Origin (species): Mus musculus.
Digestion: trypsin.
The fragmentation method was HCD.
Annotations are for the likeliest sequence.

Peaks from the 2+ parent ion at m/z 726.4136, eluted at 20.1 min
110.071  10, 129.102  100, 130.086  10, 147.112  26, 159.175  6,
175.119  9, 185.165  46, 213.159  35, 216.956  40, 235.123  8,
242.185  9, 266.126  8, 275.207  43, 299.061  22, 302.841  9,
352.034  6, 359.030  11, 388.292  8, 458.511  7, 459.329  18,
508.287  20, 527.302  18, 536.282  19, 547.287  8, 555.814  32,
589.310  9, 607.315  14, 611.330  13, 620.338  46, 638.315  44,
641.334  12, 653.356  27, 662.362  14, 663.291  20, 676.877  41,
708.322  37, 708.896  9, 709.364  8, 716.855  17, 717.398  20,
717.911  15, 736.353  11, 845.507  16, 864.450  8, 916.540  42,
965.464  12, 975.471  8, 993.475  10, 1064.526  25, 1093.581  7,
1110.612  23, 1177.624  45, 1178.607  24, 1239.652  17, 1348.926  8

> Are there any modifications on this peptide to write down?
No, none to report.

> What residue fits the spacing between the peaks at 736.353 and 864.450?
The residue matching the gap of 128.097 is lysine (K), residue mass 128.095.

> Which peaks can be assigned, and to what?
147.112 [y1] | 275.207 [y2] | 388.292 [y3] | 459.329 [y4] | 845.507 [y7] | 916.540 [y8] | 527.302 [y9 2+] | 1110.612 [y10] | 555.814 [y10 2+] | 1239.652 [y11] | 620.338 [y11 2+] | 676.877 [y12 2+] | 213.159 [b2] | 536.282 [b5] | 607.315 [b6] | 736.353 [b7] | 864.450 [b8] | 993.475 [b9] | 1064.526 [b10] | 1177.624 [b11] | 589.310 [b11 2+] | 653.356 [b12 2+] | 129.102 [y1-H2O] | 130.086 [y1-NH3] | 1093.581 [y10-NH3] | 611.330 [y11-H2O 2+] | 975.471 [b9-H2O] | 185.165 [a2] | 508.287 [a5] | 717.398 [prec-H2O 2+] | 717.911 [prec-NH3 2+] | 242.185 [int LK] | 266.126 [int GHA] | 110.071 [Imm-H]

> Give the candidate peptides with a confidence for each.
VLEGHAEKEALKK (prob. 0.99)